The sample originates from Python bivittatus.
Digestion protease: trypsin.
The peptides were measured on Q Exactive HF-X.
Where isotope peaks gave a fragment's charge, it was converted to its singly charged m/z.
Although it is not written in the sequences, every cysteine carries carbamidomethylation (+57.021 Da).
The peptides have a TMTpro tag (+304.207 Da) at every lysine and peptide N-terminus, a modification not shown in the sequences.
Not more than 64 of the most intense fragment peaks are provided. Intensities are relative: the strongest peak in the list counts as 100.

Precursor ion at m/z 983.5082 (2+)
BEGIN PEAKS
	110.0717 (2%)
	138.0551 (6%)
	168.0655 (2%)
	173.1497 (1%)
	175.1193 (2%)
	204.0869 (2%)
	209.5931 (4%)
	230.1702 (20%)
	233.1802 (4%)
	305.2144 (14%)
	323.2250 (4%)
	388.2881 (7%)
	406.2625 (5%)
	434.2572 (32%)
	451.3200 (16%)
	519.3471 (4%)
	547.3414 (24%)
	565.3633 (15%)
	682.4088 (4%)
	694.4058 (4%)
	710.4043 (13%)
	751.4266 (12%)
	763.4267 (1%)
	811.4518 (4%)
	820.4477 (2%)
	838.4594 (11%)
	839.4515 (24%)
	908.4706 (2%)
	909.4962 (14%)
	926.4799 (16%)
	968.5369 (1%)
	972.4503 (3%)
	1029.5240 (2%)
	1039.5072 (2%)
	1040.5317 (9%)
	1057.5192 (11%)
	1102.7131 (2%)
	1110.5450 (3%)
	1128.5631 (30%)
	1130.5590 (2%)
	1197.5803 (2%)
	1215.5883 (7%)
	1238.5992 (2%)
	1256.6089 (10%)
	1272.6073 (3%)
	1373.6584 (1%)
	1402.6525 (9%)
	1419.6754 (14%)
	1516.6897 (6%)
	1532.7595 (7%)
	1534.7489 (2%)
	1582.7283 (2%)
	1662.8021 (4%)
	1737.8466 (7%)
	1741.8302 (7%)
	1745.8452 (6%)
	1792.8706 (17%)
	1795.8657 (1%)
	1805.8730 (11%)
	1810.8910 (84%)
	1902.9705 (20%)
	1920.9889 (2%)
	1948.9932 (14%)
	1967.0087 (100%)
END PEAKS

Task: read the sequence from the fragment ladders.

From precursor m/z 983.5082 and charge 2+, the neutral mass comes to 1965.002 Da.

y series | from C-terminus | start H2O + H+ (19.018):
y1 451.3200: +432.3022 = K(+304.21)
y2 565.3633: +114.0433 = N
y3 694.4058: +129.0425 = E
y4 751.4266: +57.0208 = G
y5 838.4594: +87.0328 = S
y6 909.4962: +71.0368 = A
y7 1040.5317: +131.0355 = M
y9 1256.6089: +216.0772 = a gap, perhaps D + T, or E + S
y10 1419.6754: +163.0665 = Y
y11 1532.7595: +113.0841 = L/I
From the last y ion to the intact peptide (MH+): 433.25 = E with the terminal +304.21

Series: b; read from: N-terminus; start: a proton (1.007):
b1 434.2572: +433.2499 = E with the terminal +304.21
b2 547.3414: +113.0842 = L/I
b3 710.4043: +163.0629 = Y
b4 839.4515: +129.0472 = E
b5 926.4799: +87.0284 = S
b6 1057.5192: +131.0393 = M
b7 1128.5631: +71.0439 = A
b8 1215.5883: +87.0252 = S
b9 1272.6073: +57.0190 = G
Remaining mass between the last b ion and MH+ - H2O: 675.39 = an unresolved gap

Sequence matched: EIYESMASGENK (theoretical mass 1965.001 Da). The mass differences alone cannot distinguish L from I.

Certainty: very strong
Matched peaks: y1 (451.32); y2 (565.36); y3 (694.41); y4 (751.43); y5 (838.46); y6 (909.50); y7 (1040.53); y9 (1256.61); y10 (1419.68); y11 (1532.76); b1 (434.26); b2 (547.34); b3 (710.40); b4 (839.45); b5 (926.48); b6 (1057.52); b7 (1128.56); b8 (1215.59); b9 (1272.61); y5-H2O (820.45); y9-H2O (1238.60); y10-NH3 (1402.65); b5-H2O (908.47); b6-H2O (1039.51); b7-H2O (1110.55); b8-H2O (1197.58); a1 (406.26); a2 (519.35); a3 (682.41); a4 (811.45); a6 (1029.52); whole tag (305.21)